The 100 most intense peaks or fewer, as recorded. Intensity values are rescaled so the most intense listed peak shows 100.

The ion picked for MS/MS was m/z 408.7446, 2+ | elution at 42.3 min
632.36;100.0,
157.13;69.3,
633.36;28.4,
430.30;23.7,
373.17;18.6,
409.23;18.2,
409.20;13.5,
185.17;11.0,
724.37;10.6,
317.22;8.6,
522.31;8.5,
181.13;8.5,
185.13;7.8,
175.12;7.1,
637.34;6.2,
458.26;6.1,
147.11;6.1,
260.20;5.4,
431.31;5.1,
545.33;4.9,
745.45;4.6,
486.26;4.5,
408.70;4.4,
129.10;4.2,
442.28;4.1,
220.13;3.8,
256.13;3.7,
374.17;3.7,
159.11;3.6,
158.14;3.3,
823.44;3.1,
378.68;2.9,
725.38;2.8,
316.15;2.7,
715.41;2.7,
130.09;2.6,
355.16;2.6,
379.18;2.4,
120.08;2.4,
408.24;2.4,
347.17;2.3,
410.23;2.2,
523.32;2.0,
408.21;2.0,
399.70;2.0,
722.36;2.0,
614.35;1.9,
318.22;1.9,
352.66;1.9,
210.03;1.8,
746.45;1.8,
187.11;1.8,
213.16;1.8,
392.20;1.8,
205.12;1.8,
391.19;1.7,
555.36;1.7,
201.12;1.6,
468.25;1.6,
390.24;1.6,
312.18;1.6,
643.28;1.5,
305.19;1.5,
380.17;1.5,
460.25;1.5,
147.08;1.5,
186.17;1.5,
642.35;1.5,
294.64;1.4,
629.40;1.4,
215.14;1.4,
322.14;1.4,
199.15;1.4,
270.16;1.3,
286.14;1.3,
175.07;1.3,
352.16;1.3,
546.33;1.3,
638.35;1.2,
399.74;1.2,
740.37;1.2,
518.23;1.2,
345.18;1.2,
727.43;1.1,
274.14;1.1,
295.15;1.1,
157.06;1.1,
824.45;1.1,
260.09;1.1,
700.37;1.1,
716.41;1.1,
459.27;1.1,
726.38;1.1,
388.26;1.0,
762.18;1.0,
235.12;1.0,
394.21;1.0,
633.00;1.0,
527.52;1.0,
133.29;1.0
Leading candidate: AISDLGIK [firm]
Chemical formula: C36H65N9O12 | Calculated monoisotopic mass: 815.4753 Da | Precursor error: -0.8 ppm | Cleavages seen: 7 of 7 | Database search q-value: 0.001 | Taxon: Dehalococcoides mccartyi | Observed mass: 815.475 Da | Residues the ladder does not order: none
Marked peaks:
y_6	632.36
a_2	157.13
y_6 iso1	633.36
y_4	430.30
internal-SDLG	373.17
y_3	317.22
b_2	185.13
y_1	147.11
y_2	260.20
y_4 iso1	431.31
y_5	545.33
y_7	745.45
y_1-H2O	129.10
internal-SDLG iso1	374.17
a_2 iso1	158.14
internal-ISD	316.15
y_1-NH3	130.09
y_6-H2O	614.35
y_3 iso1	318.22
y_7 iso1	746.45
internal-IS	201.12
internal-DLG	286.14
y_5 iso1	546.33
prec-H2O^2+	399.74
y_7-H2O	727.43

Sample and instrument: Source species: Dehalococcoides mccartyi CBDB1. The sample: strain: CBDB1; material: cells; medium: carbonate-buffered synthetic medium with acetate, hydrogen and 1,2,3-trichlorobenzene. Protease used: trypsin.